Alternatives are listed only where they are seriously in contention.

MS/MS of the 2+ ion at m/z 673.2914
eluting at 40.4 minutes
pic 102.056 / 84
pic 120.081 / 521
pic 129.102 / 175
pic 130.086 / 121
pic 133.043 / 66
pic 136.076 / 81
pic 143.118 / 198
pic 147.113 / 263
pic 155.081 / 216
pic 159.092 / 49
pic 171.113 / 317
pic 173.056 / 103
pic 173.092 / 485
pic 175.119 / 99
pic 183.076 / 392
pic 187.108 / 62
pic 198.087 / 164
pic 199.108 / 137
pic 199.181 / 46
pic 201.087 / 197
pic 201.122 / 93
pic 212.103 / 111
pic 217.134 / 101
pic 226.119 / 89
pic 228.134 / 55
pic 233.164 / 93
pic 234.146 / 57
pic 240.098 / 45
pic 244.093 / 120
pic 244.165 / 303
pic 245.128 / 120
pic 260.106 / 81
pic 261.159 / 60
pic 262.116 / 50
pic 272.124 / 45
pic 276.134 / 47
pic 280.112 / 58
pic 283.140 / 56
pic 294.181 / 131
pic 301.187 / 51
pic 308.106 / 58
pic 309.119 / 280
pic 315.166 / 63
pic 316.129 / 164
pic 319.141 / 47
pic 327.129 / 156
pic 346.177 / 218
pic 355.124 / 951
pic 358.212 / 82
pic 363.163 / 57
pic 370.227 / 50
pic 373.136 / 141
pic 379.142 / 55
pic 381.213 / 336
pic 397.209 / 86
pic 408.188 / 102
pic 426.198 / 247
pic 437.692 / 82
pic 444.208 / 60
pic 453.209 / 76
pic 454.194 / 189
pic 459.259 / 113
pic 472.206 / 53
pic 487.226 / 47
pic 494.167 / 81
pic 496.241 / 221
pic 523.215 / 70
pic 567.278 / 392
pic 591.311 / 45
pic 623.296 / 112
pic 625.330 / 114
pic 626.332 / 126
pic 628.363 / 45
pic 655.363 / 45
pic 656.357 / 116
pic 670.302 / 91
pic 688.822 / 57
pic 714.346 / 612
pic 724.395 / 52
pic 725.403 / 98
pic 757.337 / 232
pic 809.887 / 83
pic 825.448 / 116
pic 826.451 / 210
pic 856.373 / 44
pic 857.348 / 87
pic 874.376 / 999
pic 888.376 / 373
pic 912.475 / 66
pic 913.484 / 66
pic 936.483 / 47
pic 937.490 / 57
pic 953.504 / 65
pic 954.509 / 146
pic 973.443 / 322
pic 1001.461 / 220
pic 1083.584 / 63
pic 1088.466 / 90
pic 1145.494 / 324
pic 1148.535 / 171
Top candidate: EAGDVC(+57.02)FADSFK (0.99)
Precursor error: +2.0 ppm
Share of listed intensity explained: 52%
Cleavages seen: 10 of 11
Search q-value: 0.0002
Measured neutral mass: 1344.568 Da
Assignments: 147.113 y1+ +K, 294.181 y2+ +F, 381.213 y3+ +S, 496.241 y4+ +D, 567.278 y5+ +A, 714.346 y6+ +F, 874.376 y7+ +C(+57.02), 437.692 y7++, 973.443 y8+ +V, 487.226 y8++, 1088.466 y9+ +D, 1145.494 y10+ +G, 201.087 b2+ +EA, 373.136 b4+ +GD, 472.206 b5+ +V, 129.102 y1-H2O+, 130.086 y1-NH3+, 856.373 y7-H2O+, 857.348 y7-NH3+, 183.076 b2-H2O+, 240.098 b3-H2O+, 355.124 b4-H2O+, 454.194 b5-H2O+, 102.056 a1+, 173.092 a2+, 444.208 a5+, 173.056 GD internal, 244.093 AGD internal, 260.106 VC(+57.02) internal, 272.124 GDV internal, 280.112 C(+57.02)F-CO internal, 308.106 C(+57.02)F internal, 379.142 C(+57.02)FA internal, 494.167 C(+57.02)FAD internal, 120.081 immonium F, 133.043 immonium C(cam)
Another precursor seems to contribute: TPFLMSGTDYSK [z=2] - 199.108 b2+, 234.146 y2+, 346.177 b3+, 397.209 y3+, 459.259 b4+, 670.302 y6+, 757.337 y7+, 888.376 y8+, 1001.461 y9+, 1148.535 y10+

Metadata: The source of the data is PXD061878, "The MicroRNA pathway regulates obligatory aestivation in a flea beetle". The material is from Psylliodes chrysocephalus. Experimental condition: material: whole body, adult females (pool of 4). enzyme=trypsin. Instrument = Q Exactive; fragmentation = HCD.